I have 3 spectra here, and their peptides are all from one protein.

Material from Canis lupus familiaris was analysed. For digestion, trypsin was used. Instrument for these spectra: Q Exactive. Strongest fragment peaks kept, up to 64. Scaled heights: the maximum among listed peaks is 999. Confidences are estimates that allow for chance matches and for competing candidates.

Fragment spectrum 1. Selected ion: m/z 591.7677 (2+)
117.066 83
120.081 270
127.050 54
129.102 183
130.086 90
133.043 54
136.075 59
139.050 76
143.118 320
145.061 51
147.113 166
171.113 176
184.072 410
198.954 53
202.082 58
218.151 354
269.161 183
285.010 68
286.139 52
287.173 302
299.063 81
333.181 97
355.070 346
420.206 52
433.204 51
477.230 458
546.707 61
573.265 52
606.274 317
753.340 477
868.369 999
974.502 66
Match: GSGLDFEGSDAK
Confidence: firm, 99%
Ion assignments: 117.07 a2, 120.08 Imm-F, 127.05 b2-H2O, 129.10 y1-H2O, 130.09 y1-NH3, 143.12 int(GL-CO), 145.06 b2, 147.11 y1, 171.11 int(GL), 184.07 b3-H2O, 202.08 b3, 218.15 y2, 286.14 int(GLD), 333.18 y3, 420.21 y4, 477.23 y5, 606.27 y6, 753.34 y7, 868.37 y8

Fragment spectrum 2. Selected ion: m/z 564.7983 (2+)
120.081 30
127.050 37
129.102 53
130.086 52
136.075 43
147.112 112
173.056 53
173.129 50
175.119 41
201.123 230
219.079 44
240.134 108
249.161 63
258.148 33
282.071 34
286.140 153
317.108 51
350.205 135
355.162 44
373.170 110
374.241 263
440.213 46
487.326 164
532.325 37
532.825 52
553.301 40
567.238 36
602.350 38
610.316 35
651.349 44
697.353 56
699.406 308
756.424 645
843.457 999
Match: GDISGPDINIK
Confidence: firm, 99%
Ion assignments: 129.10 y1-H2O, 130.09 y1-NH3, 147.11 y1, 173.06 b2, 173.13 int(IS-CO), 201.12 int(IS), 258.15 a3, 286.14 b3, 350.21 y6²⁺, 355.16 b4-H2O, 373.17 b4, 374.24 y3, 440.21 int(PDIN), 487.33 y4, 553.30 int(PDINI), 602.35 y5, 699.41 y6, 756.42 y7, 843.46 y8

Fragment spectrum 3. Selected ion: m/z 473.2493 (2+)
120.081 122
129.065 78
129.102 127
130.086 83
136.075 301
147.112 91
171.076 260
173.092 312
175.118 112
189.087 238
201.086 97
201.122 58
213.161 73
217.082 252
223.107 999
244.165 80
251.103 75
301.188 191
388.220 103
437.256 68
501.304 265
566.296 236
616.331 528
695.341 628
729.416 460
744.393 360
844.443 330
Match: TDIDISGPK
Confidence: firm, 99%
Ion assignments: 129.10 y1-H2O, 130.09 y1-NH3, 147.11 y1, 189.09 a2, 201.12 int(IS), 217.08 b2, 244.17 y2, 301.19 y3, 388.22 y4, 501.30 y5, 616.33 y6, 729.42 y7, 844.44 y8

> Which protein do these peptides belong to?
AHNAK nucleoprotein (AHNAK, A0A8C0MJ24).